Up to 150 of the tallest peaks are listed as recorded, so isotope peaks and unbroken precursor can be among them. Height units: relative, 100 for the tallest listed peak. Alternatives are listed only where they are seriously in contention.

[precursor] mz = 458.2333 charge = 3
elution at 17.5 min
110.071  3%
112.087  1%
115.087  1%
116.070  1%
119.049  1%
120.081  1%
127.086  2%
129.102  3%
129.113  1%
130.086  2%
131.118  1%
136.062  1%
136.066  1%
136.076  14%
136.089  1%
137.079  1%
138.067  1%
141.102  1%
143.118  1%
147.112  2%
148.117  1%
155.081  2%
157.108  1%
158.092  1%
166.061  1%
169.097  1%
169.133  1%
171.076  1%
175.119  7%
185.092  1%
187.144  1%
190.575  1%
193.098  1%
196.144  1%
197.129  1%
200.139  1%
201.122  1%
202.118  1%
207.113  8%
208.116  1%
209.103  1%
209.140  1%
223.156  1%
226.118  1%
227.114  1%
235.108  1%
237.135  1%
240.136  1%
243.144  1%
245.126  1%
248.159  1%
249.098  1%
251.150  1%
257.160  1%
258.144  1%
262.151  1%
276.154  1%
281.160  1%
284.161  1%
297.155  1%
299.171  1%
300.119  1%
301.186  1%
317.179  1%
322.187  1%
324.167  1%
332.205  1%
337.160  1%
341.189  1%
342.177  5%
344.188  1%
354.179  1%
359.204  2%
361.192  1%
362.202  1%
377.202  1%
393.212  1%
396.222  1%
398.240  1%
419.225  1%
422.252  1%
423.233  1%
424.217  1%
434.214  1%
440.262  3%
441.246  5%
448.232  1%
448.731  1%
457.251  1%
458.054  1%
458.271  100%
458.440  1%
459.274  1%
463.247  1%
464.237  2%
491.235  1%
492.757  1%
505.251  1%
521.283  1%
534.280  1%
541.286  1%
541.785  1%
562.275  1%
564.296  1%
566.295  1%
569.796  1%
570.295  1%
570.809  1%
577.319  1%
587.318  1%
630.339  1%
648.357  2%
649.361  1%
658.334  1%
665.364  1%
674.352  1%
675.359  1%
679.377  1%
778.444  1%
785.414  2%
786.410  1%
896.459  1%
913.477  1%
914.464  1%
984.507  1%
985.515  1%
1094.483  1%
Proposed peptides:
* AYGPAQHAISTEK	confident
Formula: C60H93N17O20 | Calculated monoisotopic mass: 1371.6783 Da | Protein's organism: Homo sapiens
Annotated peaks: 147.112: y(1); 276.154: y(2); 377.202: y(3); 464.237: y(4); 577.319: y(5); 648.357: y(6); 785.414: y(7); 393.212: y(7)++; 913.477: y(8); 984.507: y(9); 492.757: y(9)++; 541.286: y(10)++; 361.192: y(10)+++; 569.796: y(11)++; 235.108: b(2); 129.102: y(1)-H2O; 130.086: y(1)-NH3; 258.144: y(2)-H2O; 630.339: y(6)-H2O; 896.459: y(8)-NH3; 448.232: y(8)-H2O++; 448.731: y(8)-NH3++; 207.113: a(2); 127.086: int GP-CO; 141.102: int PA-CO; 155.081: int GP; 169.097: int PA; 201.122: int IS; 209.103: int HA; 226.118: int GPA; 297.155: int PAQ; 322.187: int HAI; 337.160: int AQH; 354.179: int GPAQ; 434.214: int PAQH; 505.251: int PAQHA; 110.071: Imm-H; 136.076: Imm-Y; 137.079: Imm-Y isotope; 148.117: y(1) isotope; 208.116: a(2) isotope; 541.785: y(10)++ isotope; 570.295: y(11)++ isotope; 649.361: y(6) isotope; 985.515: y(9) isotope

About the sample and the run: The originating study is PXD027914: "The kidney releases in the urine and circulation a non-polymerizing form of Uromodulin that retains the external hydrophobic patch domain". The sample analysed here came from Homo sapiens. Proteins were cut into peptides with trypsin. The method of fragmentation was HCD.